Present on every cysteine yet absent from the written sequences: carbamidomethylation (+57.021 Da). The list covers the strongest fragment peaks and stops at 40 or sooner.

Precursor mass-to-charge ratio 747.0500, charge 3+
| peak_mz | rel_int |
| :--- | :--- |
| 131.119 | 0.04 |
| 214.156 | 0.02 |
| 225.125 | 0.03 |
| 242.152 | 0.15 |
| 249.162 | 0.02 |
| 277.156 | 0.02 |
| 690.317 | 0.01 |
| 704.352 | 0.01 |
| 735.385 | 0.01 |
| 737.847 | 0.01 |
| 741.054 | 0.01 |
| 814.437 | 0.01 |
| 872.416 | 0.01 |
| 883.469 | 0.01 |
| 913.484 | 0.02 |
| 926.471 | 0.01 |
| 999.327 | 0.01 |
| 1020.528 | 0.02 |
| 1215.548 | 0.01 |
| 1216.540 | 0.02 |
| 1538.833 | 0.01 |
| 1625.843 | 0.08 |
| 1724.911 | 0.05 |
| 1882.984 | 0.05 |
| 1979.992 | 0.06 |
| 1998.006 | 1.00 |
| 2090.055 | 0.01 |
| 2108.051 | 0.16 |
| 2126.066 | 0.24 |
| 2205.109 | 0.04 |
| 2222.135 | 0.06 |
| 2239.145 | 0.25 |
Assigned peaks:
- a2, 214.156
- b2-NH3, 225.125
- b2, 242.152
- int. YL-CO, 249.162
- int. YL, 277.156
- prec-H2O+++, 741.054
- y8, 883.469
- y16++, 913.484
- y9, 1020.528
- y14, 1625.843
- y15, 1724.911
- y17, 1882.984
- y18-H2O, 1979.992
- y18, 1998.006
- y19-H2O, 2108.051
- y19, 2126.066
- prec, 2239.145
Peptide call: IQN[Deamidated]GTVSEYLIHHNAETLAK (probable)
Elemental formula: C98H155N27O33; Calculated monoisotopic mass: 2238.1281 Da; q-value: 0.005; Observed mass: 2238.128 Da; Residues the ladder does not order: S7-I11, H13-K20

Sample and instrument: Sample origin: Diplonema papillatum. Recorded for this sample: strain: ATCC 50162; material: cells; medium: ocean salt medium with 1% horse serum and 0.04% yeast extract; time: late exponential phase. Digestion of the proteins employed trypsin. Run on LTQ Orbitrap Elite. Charge deconvolution was applied to those fragments whose charge was readable.